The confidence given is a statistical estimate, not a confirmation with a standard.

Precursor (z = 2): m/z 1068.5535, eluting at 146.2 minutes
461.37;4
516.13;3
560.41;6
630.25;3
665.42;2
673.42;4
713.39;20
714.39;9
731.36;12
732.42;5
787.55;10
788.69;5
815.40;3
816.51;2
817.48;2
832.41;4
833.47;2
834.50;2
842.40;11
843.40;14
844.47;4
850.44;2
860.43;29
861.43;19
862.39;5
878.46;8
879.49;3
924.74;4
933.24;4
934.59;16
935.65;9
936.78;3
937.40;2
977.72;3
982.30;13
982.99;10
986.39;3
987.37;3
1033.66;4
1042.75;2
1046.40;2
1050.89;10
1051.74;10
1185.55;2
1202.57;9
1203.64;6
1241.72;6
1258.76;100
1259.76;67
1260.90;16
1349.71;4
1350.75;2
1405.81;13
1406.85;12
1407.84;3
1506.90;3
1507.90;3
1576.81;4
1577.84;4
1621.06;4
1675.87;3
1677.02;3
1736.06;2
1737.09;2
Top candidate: [Carbamidomethyl]-TLEDNTFPQVFNIVNTVK (prob. 70%)
Neutral mass: 2135.092 Da
Peak assignments: 461.37 [y_4]; 516.13 [b_4]; 560.41 [y_5]; 630.25 [b_5]; 673.42 [y_6]; 713.39 [b_6-H2O]; 731.36 [b_6]; 732.42 [b_6 13C]; 787.55 [y_7]; 788.69 [y_7 13C]; 850.44 [a_7]; 860.43 [b_7-H2O]; 878.46 [b_7]; 879.49 [b_7 13C]; 933.24 [y_16^2+]; 934.59 [y_8]; 935.65 [y_8 13C]; 1033.66 [y_9]; 1185.55 [b_10-NH3]; 1202.57 [b_10]; 1203.64 [b_10 13C]; 1241.72 [y_11-NH3]; 1258.76 [y_11]; 1259.76 [y_11 13C]; 1349.71 [b_11]; 1350.75 [b_11 13C]; 1405.81 [y_12]; 1406.85 [y_12 13C]; 1506.90 [y_13]; 1507.90 [y_13 13C]; 1576.81 [b_13]; 1577.84 [b_13 13C]; 1621.06 [y_14]; 1675.87 [b_14]; 1677.02 [b_14 13C]; 1736.06 [y_15]; 1737.09 [y_15 13C]

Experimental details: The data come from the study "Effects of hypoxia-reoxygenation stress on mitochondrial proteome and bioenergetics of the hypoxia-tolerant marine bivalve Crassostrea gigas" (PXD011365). Sample: Magallana gigas. Experimental condition: material: gill mitochondria; extract: phosphoprotein-enriched mitochondrial proteins. Cleavage enzyme: trypsin. The method of fragmentation was CID. Fragment tolerance: 0.5 m/z.